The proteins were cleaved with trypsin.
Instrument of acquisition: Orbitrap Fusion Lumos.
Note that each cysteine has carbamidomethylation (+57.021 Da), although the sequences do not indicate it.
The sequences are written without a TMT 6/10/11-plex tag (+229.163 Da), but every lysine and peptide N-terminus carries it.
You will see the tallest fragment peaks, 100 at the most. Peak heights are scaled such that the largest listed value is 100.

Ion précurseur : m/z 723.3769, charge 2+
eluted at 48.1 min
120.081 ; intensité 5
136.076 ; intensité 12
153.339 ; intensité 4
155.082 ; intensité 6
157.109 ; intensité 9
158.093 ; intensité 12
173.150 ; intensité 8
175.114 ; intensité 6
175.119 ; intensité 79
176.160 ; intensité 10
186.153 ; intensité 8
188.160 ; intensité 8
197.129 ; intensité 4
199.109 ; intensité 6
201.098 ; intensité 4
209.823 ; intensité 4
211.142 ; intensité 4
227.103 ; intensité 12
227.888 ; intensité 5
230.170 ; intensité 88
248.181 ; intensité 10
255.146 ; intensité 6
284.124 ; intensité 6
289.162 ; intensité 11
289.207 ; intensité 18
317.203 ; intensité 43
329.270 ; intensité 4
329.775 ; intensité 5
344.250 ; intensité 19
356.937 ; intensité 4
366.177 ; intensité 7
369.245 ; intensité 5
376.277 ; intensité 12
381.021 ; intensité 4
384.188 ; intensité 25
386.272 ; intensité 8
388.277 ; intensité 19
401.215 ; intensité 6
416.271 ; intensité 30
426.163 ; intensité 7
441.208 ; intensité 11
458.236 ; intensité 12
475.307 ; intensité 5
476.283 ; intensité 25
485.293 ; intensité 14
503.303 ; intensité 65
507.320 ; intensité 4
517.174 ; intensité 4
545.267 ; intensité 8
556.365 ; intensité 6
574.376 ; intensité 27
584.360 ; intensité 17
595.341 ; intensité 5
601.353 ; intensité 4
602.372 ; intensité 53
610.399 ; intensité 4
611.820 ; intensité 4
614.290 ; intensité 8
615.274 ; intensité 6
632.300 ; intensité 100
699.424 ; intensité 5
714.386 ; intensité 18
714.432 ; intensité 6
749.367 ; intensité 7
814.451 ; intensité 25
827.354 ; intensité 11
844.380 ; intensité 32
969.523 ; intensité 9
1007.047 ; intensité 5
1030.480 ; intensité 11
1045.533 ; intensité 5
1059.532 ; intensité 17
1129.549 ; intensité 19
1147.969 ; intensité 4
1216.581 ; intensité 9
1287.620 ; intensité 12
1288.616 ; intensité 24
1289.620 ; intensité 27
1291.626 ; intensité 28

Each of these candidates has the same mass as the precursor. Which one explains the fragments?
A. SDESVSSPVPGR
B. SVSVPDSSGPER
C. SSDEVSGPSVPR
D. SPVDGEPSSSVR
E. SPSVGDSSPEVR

Answer: B (SVSVPDSSGPER).

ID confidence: secure
Ions assigned: 632.300 (y6), 230.170 (tag ion), 175.119 (y1), 503.303 (b3), 602.372 (b4), 317.203 (b1), 844.380 (y8), 416.271 (b2), 574.376 (a4), 814.451 (b6), 384.188 (y3-NH3), 388.277 (a2), 1129.549 (y11), 289.207 (a1), 584.360 (b4-H2O), 485.293 (b3-H2O), 458.236 (y4), 158.093 (y1-NH3), 227.103 (int(PE)), 1030.480 (y10), 441.208 (y4-NH3), 827.354 (y8-NH3), 157.109 (y1-H2O), 545.267 (y5), 614.290 (y6-H2O), 199.109 (int(PE-CO)), 615.274 (y6-NH3), 155.082 (int(GP)), 401.215 (y3), 284.124 (int(GPE)), 699.424 (b5), 475.307 (a3), 1045.533 (b9), 197.129 (int(VP))